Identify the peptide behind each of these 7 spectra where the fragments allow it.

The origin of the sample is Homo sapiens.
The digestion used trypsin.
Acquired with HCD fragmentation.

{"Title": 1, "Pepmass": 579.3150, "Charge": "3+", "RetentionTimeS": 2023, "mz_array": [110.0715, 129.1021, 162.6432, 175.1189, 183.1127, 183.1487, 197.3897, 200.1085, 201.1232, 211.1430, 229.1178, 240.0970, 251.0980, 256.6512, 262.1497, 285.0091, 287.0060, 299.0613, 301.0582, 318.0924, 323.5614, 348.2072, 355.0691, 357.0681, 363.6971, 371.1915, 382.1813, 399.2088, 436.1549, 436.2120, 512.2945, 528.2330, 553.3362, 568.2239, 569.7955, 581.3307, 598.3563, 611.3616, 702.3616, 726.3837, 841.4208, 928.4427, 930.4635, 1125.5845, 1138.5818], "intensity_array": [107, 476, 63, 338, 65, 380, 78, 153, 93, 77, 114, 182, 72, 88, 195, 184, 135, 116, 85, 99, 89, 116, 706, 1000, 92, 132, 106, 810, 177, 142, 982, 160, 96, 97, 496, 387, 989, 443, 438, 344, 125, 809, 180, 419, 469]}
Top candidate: KLQ(deam)QVPLSDDVIHSR 60%; alternatively KLQQ(deam)VPLSDDVIHSR 40%
Organism: Homo sapiens
Precursor neutral mass: 1734.923 Da
Peaks accounted for (best match):
- 110.0715: immonium H
- 175.1189: y1
- 183.1127: internal LS-H2O
- 183.1487: internal PL-CO
- 200.1085: y3^2+
- 201.1232: internal LS
- 211.1430: internal PL
- 256.6512: y4^2+
- 262.1497: y2
- 318.0924: internal SDD
- 348.2072: b6^2+
- 363.6971: y6^2+
- 371.1915: internal LQ(deam)Q
- 382.1813: y3-NH3
- 399.2088: y3
- 512.2945: y4
- 528.2330: internal PLSDD
- 569.7955: y10^2+
- 581.3307: b5-NH3
- 598.3563: b5
- 611.3616: y5
- 726.3837: y6
- 841.4208: y7
- 928.4427: y8
- 1125.5845: b10
- 1138.5818: y10

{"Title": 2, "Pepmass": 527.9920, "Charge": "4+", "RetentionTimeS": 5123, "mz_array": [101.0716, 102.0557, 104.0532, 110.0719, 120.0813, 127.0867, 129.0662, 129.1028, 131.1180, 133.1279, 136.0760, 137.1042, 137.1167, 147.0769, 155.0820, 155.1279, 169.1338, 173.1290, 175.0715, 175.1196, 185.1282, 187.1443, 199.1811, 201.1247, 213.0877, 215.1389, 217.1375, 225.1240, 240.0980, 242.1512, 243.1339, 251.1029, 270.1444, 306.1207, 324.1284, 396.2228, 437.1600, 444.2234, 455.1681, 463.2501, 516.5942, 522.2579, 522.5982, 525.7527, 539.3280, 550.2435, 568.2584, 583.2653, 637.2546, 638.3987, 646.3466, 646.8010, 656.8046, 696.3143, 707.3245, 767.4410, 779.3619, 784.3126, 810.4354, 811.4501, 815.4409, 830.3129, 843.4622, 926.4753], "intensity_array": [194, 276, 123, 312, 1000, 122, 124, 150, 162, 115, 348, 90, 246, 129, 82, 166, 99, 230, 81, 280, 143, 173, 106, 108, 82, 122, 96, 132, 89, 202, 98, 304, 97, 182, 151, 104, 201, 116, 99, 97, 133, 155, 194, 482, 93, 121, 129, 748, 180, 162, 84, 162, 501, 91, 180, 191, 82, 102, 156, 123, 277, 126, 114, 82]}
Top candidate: EGHMLQTFDYSRDPQER 99%
Mods: none
Organism: Homo sapiens
Precursor neutral mass: 2107.939 Da
Peaks accounted for:
- 101.0716: immonium Q
- 102.0557: a1
- 104.0532: immonium M
- 110.0719: immonium H
- 120.0813: immonium F
- 136.0760: immonium Y
- 175.1196: y1
- 213.0877: internal DP
- 242.1512: internal LQ
- 251.1029: internal YS
- 306.1207: b3-H2O
- 324.1284: b3
- 437.1600: b4-H2O
- 444.2234: y7^2+
- 455.1681: b4
- 525.7527: y8^2+
- 550.2435: b5-H2O
- 568.2584: b5
- 583.2653: y9^2+
- 656.8046: y10^2+
- 696.3143: b6
- 707.3245: y11^2+
- 779.3619: b7-H2O

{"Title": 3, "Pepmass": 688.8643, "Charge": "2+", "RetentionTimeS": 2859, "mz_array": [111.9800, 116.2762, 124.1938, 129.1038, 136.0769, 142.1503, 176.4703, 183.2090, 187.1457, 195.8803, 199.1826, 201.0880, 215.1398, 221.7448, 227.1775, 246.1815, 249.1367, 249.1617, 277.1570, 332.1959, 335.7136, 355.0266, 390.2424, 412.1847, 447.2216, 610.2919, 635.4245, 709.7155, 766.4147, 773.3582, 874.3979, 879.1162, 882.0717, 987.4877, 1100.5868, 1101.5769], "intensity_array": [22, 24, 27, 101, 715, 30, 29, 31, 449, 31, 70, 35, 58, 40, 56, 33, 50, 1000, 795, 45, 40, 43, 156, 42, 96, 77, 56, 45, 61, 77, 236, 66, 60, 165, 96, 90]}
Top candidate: YLLLTYYDANK 99%
Mods: none
Precursor neutral mass: 1375.714 Da
Peaks accounted for:
- 129.1038: y1-H2O
- 136.0769: immonium Y
- 187.1457: internal LT-CO
- 199.1826: internal LL-CO
- 215.1398: internal LT
- 227.1775: internal LL
- 249.1617: a2
- 277.1570: b2
- 332.1959: y3
- 390.2424: b3
- 447.2216: y4
- 610.2919: y5
- 773.3582: y6
- 874.3979: y7
- 987.4877: y8
- 1100.5868: y9

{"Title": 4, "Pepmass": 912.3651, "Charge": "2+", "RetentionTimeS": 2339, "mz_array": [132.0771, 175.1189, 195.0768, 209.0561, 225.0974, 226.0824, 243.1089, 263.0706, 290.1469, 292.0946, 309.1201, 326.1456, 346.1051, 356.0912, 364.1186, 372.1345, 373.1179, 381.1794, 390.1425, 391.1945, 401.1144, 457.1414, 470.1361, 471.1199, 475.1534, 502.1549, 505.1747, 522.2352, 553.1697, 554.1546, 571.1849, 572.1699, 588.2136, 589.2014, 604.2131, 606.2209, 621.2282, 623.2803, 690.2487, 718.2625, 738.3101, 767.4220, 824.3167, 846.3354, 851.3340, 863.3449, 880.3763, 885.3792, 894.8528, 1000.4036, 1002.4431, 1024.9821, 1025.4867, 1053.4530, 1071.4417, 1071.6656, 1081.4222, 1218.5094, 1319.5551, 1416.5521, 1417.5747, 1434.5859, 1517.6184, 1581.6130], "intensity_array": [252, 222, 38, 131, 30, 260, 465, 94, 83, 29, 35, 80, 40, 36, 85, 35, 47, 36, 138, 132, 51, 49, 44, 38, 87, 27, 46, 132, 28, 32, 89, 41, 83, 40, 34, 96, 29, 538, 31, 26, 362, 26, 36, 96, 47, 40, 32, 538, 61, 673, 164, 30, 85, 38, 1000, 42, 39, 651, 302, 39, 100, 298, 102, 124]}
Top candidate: NQM(ox)DTFADFDTMTDR 99%
Mods: oxidation on M3
Organism: Homo sapiens
Precursor neutral mass: 1822.716 Da
Peaks accounted for:
- 175.1189: y1
- 225.0974: b2-H2O
- 226.0824: b2-NH3
- 243.1089: b2
- 263.0706: internal M(ox)D
- 290.1469: y2
- 326.1456: b3-CH4SO
- 346.1051: internal M(ox)DT-H2O
- 364.1186: internal M(ox)DT
- 372.1345: b3-H2O
- 373.1179: b3-NH3
- 390.1425: b3
- 391.1945: y3
- 505.1747: b4
- 522.2352: y4
- 588.2136: b5-H2O
- 606.2209: b5
- 623.2803: y5
- 738.3101: y6
- 824.3167: b7
- 846.3354: y14-H2O^2+
- 885.3792: y7
- 1000.4036: y8
- 1071.4417: y9
- 1218.5094: y10
- 1319.5551: y11
- 1417.5747: y12-NH3
- 1434.5859: y12
- 1517.6184: y13-CH4SO
- 1581.6130: y13

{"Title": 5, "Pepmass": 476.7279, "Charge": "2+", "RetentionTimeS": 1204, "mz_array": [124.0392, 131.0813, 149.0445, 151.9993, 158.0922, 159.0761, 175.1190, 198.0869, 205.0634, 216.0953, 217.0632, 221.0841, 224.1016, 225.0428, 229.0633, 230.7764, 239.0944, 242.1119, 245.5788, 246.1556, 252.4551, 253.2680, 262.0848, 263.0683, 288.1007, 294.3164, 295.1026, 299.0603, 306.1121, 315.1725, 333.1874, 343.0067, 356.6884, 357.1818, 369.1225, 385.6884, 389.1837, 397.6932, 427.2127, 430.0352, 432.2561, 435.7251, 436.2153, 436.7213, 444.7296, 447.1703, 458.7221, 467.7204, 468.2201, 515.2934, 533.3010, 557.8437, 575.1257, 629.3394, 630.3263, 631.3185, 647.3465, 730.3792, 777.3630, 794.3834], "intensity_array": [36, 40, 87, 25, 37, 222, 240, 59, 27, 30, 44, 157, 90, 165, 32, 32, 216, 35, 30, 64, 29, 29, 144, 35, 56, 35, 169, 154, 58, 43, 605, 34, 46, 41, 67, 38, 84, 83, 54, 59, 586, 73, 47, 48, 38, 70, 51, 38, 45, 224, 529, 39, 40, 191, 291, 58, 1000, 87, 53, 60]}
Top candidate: TGM(ox)NTVSAR 99%
Mods: oxidation on M3
Organism: Homo sapiens
Precursor neutral mass: 951.441 Da
Peaks accounted for:
- 131.0813: a2
- 158.0922: y1-NH3
- 159.0761: b2
- 175.1190: y1
- 198.0869: internal NT-H2O
- 205.0634: internal GM(ox)
- 216.0953: internal NT
- 242.1119: b3-CH4SO
- 246.1556: y2
- 262.0848: internal M(ox)N
- 288.1007: b3-H2O
- 306.1121: b3
- 333.1874: y3
- 389.1837: y7-NH3^2+
- 397.6932: y7^2+
- 432.2561: y4
- 444.7296: precursor-CH4SO^2+
- 467.7204: precursor-H2O^2+
- 468.2201: precursor-NH3^2+
- 515.2934: y5-H2O
- 533.3010: y5
- 629.3394: y6-H2O
- 647.3465: y6
- 730.3792: y7-CH4SO
- 794.3834: y7

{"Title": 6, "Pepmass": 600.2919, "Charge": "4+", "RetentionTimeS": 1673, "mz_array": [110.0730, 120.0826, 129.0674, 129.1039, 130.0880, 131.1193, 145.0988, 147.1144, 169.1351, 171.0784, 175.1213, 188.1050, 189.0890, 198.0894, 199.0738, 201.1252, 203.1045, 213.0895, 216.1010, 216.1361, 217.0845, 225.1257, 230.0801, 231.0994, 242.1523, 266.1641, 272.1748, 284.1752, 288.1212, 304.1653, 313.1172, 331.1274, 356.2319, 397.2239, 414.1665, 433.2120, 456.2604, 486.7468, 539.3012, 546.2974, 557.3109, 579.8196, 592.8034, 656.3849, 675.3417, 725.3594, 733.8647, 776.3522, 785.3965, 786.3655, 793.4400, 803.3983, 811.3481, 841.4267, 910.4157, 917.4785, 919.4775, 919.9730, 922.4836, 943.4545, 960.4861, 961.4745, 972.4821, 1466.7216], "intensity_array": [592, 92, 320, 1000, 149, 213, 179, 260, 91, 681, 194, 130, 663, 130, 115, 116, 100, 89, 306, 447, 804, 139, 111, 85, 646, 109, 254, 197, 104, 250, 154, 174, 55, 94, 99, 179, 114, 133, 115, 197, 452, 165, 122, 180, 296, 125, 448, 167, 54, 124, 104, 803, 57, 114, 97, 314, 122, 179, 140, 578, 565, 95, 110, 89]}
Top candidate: TDNTEGVSKPDGFQEHVTATHK 99%
Mods: none
Organism: Homo sapiens
Precursor neutral mass: 2397.138 Da
Peaks accounted for:
- 110.0730: immonium H
- 120.0826: immonium F
- 129.1039: y1-H2O
- 130.0880: y1-NH3
- 147.1144: y1
- 189.0890: a2
- 199.0738: b2-H2O
- 217.0845: b2
- 266.1641: y2-H2O
- 284.1752: y2
- 288.1212: internal TEG
- 313.1172: b3-H2O
- 331.1274: b3
- 397.2239: y7^2+
- 414.1665: b4-H2O
- 456.2604: y4
- 539.3012: y5-H2O
- 557.3109: y5
- 656.3849: y6
- 733.8647: y13^2+
- 793.4400: y7
- 841.4267: y15^2+
- 919.4775: y17^2+
- 919.9730: y17^2+ 13C
- 922.4836: y8
- 1466.7216: y13

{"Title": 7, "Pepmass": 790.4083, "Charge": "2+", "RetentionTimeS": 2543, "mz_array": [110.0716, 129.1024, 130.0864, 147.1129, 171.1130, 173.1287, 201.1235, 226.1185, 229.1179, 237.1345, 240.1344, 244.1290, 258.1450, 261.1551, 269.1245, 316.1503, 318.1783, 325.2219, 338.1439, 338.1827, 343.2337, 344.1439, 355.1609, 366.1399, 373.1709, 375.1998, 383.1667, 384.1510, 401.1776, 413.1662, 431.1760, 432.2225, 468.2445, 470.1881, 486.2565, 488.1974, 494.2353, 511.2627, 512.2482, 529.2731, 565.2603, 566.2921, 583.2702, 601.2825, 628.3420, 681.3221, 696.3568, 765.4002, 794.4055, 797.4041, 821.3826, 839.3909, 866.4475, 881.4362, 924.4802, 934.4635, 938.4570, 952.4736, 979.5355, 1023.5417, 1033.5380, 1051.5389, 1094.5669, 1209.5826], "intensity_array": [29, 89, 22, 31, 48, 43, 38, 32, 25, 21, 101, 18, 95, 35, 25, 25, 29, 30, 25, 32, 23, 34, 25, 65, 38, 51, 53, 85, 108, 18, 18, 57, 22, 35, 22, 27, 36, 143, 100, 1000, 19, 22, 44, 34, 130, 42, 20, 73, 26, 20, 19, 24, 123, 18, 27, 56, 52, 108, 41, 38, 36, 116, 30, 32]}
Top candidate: IGSLDN(deam)ITHVPGGGNK 99%
Mods: deamidation on N6
Organism: Homo sapiens
Precursor neutral mass: 1578.802 Da
Peaks accounted for:
- 110.0716: immonium H
- 129.1024: y1-H2O
- 130.0864: y1-NH3
- 147.1129: y1
- 171.1130: b2
- 173.1287: internal SL-CO
- 201.1235: internal SL
- 229.1179: internal LD
- 237.1345: internal HV
- 240.1344: b3-H2O
- 244.1290: y2-NH3
- 258.1450: b3
- 261.1551: y2
- 269.1245: internal PGGG
- 316.1503: internal SLD
- 318.1783: y3
- 338.1827: internal THV
- 344.1439: internal LDN(deam)
- 373.1709: internal GSLD
- 375.1998: y4
- 383.1667: internal PGGGN
- 431.1760: internal SLDN(deam)
- 432.2225: y5
- 468.2445: b5-H2O
- 486.2565: b5
- 512.2482: y6-NH3
- 529.2731: y6
- 566.2921: b11-NH3^2+
- 583.2702: b6-H2O
- 601.2825: b6
- 628.3420: y7
- 696.3568: b7-H2O
- 765.4002: y8
- 797.4041: b8-H2O
- 866.4475: y9
- 924.4802: a9
- 934.4635: b9-H2O
- 952.4736: b9
- 979.5355: y10
- 1023.5417: a10
- 1033.5380: b10-H2O
- 1051.5389: b10
- 1094.5669: y11
- 1209.5826: y12